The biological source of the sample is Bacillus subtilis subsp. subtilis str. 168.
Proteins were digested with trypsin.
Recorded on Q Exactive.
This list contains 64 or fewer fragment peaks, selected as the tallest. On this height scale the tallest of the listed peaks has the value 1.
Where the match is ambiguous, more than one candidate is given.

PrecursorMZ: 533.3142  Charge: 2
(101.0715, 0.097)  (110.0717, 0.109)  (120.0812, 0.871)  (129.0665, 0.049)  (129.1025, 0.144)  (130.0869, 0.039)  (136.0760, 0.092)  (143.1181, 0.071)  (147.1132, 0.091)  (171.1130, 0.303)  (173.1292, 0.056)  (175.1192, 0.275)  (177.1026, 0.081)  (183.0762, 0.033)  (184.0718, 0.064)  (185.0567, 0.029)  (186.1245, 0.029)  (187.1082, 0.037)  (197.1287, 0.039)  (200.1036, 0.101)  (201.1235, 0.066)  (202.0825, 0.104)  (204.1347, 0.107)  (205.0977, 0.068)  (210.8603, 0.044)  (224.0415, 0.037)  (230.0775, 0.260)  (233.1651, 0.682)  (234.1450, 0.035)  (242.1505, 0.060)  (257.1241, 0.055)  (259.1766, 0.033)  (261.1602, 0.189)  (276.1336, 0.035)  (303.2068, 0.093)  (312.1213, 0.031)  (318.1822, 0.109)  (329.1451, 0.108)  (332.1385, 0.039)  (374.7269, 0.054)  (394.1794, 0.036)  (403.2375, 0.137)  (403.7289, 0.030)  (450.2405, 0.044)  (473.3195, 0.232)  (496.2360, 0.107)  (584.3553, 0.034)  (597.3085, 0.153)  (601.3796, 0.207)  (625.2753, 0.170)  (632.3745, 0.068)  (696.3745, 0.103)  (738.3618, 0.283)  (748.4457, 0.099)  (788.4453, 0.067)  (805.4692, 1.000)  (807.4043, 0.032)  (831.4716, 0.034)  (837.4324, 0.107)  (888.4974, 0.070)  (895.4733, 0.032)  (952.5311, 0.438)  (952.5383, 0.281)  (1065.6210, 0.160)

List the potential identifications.
* IFGFQGLKR (0.99)

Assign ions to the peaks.
immonium Q: 101.0715
immonium F: 120.0812
internal GL-CO: 143.1181
internal GL: 171.1130
y(1): 175.1192
internal FG-CO: 177.1026
internal FG: 205.0977
a(2): 233.1651
b(2): 261.1602
internal FQ: 276.1336
b(3): 318.1822
y(6)++: 374.7269
y(7)++: 403.2375
y(4): 473.3195
y(5)-NH3: 584.3553
y(5): 601.3796
y(6): 748.4457
y(7)-NH3: 788.4453
y(7): 805.4692
y(8): 952.5383
parent: 1065.6210

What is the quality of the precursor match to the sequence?
Calculation gives m/z 533.3138, hence an error of +0.7 ppm.

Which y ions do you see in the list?
y1, y4, y5, y6, y7 and y8.

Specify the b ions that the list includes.
b2 and b3.

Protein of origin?
Large ribosomal subunit assembly factor BipA (bipA, O07631), residues 256 to 264.